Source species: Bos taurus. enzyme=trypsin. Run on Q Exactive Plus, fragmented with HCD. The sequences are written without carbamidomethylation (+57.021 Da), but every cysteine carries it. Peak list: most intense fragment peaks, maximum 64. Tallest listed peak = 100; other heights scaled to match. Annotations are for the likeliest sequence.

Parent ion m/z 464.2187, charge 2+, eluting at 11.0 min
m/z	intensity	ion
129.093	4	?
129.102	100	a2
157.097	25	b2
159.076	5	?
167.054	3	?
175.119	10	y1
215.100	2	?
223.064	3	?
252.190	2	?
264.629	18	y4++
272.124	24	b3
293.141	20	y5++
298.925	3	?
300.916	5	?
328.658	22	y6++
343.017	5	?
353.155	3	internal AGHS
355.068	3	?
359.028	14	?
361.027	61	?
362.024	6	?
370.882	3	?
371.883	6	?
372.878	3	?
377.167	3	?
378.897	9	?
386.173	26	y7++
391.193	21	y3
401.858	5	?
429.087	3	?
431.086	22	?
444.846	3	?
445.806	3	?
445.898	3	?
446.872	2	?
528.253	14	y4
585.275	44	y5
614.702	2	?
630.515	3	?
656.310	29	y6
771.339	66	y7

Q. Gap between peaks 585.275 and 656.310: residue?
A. Measured gap 71.035 versus residue mass 71.037: a match to alanine (A).

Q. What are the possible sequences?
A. GVDAGHSER (prob. 0.99)